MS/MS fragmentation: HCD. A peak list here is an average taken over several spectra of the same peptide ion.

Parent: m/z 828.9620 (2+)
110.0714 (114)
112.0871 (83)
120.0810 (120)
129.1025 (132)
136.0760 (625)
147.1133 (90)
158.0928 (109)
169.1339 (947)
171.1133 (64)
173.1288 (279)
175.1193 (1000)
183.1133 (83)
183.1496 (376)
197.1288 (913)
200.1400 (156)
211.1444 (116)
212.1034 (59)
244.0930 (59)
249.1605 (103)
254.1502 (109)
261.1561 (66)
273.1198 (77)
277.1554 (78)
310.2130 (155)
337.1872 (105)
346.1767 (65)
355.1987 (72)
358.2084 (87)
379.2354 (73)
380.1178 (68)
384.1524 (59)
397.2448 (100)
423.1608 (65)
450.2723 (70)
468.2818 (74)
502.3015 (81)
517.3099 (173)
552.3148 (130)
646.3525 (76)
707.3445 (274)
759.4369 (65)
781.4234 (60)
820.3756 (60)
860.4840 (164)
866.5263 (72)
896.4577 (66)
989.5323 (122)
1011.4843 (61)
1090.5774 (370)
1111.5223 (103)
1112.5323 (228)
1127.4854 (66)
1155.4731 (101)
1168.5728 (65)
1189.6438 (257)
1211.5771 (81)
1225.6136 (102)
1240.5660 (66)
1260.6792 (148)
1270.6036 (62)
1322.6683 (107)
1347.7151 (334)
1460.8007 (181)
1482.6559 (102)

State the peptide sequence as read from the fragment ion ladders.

Charge 2+ and m/z 828.9620 put the neutral mass of the precursor at 1655.909 Da.

y series, reading in from the C-terminus, initial value water plus a proton (19.018):
y1 175.1193: +156.1015 = R
y 517.3099: +342.1906 = a gap that fits R + W (order open)
y 646.3525: +129.0426 = E
y 759.4369: +113.0844 = L/I
y 860.4840: +101.0471 = T
y 989.5323: +129.0483 = E
y 1090.5774: +101.0451 = T
y 1189.6438: +99.0664 = V
y 1260.6792: +71.0354 = A
y 1347.7151: +87.0359 = S
y 1460.8007: +113.0856 = L/I
Subtracting the last y ion from MH+: 196.12 = a gap that fits P + V (order open)

In the b series, reading runs from the N-terminus and begins at a proton (1.007):
b2 197.1288: +196.1215 = a gap that fits P + V (order open)
b3 310.2130: +113.0842 = L/I
b4 397.2448: +87.0318 = S
b5 468.2818: +71.0370 = A

Combined: <196.1215>LSAVTETLE<342.1906>R. These steps give only the mass of each gap. I and L are not distinguished.

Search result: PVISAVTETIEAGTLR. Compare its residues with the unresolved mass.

- PV: calculated 196.121, observed 196.1215
- AGTL: calculated 342.190, observed 342.1906
Whole peptide: calculated 1655.909 Da, measured 1655.909.

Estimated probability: 0.99
Peaks accounted for:
175.1193	y1
169.1339	a2
197.1288	b2
1090.5774	y10
1347.7151	y13
1189.6438	y11
1460.8007	y14
517.3099	y5
860.4840	y8
310.2130	b3
1260.6792	y12
989.5323	y9
158.0928	y1-NH3
397.2448	b4
112.0871	imm R-NH3
646.3525	y6
468.2818	b5
379.2354	b4-H2O
450.2723	b5-H2O
759.4369	y7
171.1133	internal AV